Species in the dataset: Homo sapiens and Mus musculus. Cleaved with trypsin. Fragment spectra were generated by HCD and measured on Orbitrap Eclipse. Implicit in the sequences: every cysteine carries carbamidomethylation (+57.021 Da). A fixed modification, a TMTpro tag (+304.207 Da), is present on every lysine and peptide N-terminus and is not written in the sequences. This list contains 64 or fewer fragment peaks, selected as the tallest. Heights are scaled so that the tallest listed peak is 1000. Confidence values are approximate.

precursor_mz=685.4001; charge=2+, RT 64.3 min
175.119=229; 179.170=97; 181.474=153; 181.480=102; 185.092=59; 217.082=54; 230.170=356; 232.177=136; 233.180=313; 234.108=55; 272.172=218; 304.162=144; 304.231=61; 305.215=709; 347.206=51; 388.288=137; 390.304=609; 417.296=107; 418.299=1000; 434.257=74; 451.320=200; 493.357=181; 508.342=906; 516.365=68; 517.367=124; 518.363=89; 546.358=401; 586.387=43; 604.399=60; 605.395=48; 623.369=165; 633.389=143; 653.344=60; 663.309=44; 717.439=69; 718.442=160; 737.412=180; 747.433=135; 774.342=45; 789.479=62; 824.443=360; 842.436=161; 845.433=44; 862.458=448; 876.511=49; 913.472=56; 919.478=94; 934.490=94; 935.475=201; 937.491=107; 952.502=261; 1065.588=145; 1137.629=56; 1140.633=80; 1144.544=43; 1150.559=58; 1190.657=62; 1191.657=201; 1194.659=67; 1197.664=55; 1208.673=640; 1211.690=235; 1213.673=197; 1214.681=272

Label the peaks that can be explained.
451.320,y_1 +K
508.342,y_2 +G
623.369,y_3 +D
737.412,y_4 +N
824.443,y_5 +S
952.502,y_6 +Q
418.299,b_1 +I
546.358,b_2 +Q
633.389,b_3 +S
747.433,b_4 +N
862.458,b_5 +D
919.478,b_6 +G
934.490,y_6-H2O
935.475,y_6-NH3
845.433,b_5-NH3
390.304,a_1
518.363,a_2
605.395,a_3
305.215,cleaved tag

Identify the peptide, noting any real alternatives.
{"IQSNDGK": "99%"}

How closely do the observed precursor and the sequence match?
The calculated m/z comes out at 685.4002, for an error of -0.1 ppm.